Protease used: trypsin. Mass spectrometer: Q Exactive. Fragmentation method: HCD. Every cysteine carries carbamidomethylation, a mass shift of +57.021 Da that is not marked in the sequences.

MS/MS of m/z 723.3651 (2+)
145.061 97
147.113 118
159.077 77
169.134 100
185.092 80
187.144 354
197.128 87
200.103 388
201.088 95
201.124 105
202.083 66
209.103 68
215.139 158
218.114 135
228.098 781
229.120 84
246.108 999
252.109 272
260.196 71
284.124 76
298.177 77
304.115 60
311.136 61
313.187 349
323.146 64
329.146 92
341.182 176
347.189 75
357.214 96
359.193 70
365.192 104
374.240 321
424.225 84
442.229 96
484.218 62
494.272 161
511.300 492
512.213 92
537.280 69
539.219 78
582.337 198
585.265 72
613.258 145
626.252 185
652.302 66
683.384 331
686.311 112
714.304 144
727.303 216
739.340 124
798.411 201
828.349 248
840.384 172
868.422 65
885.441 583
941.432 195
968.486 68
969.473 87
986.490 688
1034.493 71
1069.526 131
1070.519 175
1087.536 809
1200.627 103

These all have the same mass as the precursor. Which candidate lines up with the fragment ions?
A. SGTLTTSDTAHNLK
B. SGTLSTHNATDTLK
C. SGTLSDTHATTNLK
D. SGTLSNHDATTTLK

It's A: SGTLTTSDTAHNLK. Counting the matched b and y ions gives 14 for A, 7 for B, 8 for C and 7 for D.

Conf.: very strong, 99%
Peak identities: b2 at 145.061; y1 at 147.113; int. GT at 159.077; int. TL-CO at 187.144; int. TL-H2O at 197.128; int. AH at 209.103; int. TL at 215.139; a3 at 218.114; b3-H2O at 228.098; b3 at 246.108; int. HN at 252.109; y2 at 260.196; int. TSD at 304.115; int. AHN at 323.146; b4-H2O at 341.182; y3-NH3 at 357.214; b4 at 359.193; int. HNL at 365.192; y3 at 374.240; b5-H2O at 442.229; y4-NH3 at 494.272; y4 at 511.300; y5 at 582.337; y6 at 683.384; y7 at 798.411; y8-NH3 at 868.422; y8 at 885.441; y9-H2O at 968.486; y9-NH3 at 969.473; y9 at 986.490; y10-H2O at 1069.526; y10-NH3 at 1070.519; y10 at 1087.536; y11 at 1200.627